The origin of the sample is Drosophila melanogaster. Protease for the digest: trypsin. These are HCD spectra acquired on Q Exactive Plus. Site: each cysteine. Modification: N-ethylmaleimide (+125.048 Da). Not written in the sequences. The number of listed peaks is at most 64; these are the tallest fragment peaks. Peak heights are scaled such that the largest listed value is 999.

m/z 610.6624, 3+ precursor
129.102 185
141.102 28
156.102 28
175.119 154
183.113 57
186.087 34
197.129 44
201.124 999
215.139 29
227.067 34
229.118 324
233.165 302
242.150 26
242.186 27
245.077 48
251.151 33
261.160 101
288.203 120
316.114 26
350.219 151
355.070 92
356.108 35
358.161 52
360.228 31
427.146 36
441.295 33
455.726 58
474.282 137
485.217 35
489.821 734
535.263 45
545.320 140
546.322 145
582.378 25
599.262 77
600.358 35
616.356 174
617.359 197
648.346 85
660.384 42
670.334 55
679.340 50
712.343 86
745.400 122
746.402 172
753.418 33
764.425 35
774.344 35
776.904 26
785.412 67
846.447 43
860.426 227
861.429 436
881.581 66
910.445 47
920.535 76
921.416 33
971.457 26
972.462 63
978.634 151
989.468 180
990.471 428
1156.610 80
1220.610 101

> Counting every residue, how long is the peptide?
It contains 15 residues.

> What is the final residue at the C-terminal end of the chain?
Arginine, symbol R.

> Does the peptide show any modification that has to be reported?
Yes. Present: oxidation on M14.

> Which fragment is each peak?
175.119: y1 | 233.165: a2 | 261.160: b2 | 350.219: VLH internal | 360.228: b3 | 455.726: y7(2+) | 485.217: y3 | 535.263: y4-64 | 599.262: y4 | 648.346: y5-64 | 670.334: y11-18(2+) | 679.340: y11(2+) | 712.343: y5 | 746.402: b13-17(2+) | 753.418: y13-64(2+) | 776.904: y13-17(2+) | 785.412: y13(2+) | 846.447: y7-64 | 910.445: y7 | 920.535: b8 | 1156.610: y10-64 | 1220.610: y10

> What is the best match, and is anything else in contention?
FIVLHPVNPTLNYM[Oxidation]R (99%)
Probable co-eluting peptide: DLEDEAAWIR [z=2] - 229.118: b2 | 288.203: y2 | 358.161: b3 | 474.282: y3 | 545.320: y4 | 616.356: y5 | 745.400: y6 | 860.426: y7 | 989.468: y8